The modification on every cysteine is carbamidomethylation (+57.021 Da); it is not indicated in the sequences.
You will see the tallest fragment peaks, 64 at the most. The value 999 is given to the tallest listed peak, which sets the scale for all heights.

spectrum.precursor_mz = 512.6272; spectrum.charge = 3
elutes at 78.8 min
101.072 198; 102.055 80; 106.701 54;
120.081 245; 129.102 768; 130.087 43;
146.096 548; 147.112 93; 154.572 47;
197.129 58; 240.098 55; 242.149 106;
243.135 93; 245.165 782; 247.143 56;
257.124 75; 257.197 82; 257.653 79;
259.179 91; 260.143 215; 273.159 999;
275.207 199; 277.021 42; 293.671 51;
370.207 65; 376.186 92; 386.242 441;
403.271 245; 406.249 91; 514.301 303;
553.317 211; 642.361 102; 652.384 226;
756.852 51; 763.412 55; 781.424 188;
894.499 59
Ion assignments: 147.112 (y(1)), 275.207 (y(2)), 406.249 (y(3)), 553.317 (y(4)), 652.384 (y(5)), 781.424 (y(6)), 273.159 (b(2)), 386.242 (b(3)), 514.301 (b(4)), 642.361 (b(5)), 129.102 (y(1)-H2O), 130.087 (y(1)-NH3), 257.197 (y(2)-H2O), 763.412 (y(6)-H2O), 245.165 (a(2)), 242.149 (internal LQ), 243.135 (internal LE), 247.143 (internal VF), 257.124 (internal QQ), 260.143 (internal MK), 370.207 (internal LQQ), 376.186 (internal EVF), 101.072 (imm(Q)), 102.055 (imm(E)), 120.081 (imm(F))
Matches:
#1 (+26)-VFLQQLEVFMKK: 90%
Modifications: an acetaldehyde adduct on the N-terminus
Mass error: +1.0 ppm
Cleavages seen: 10 of 11
Protein match: Betaine--homocysteine S-methyltransferase 1 (BHMT, Q93088)
Taxon: Homo sapiens
Measured neutral mass: 1534.860 Da
Order taken from the database: V1-F2

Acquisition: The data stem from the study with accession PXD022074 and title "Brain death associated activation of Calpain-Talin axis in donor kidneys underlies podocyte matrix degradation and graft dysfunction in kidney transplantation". The origin of the sample is Homo sapiens. Experimental condition: run type: fraction series; material: kidney cortex biopsy, pooled; fraction: gel slice 14. The digest was prepared with trypsin. Spectra from Q Exactive HF.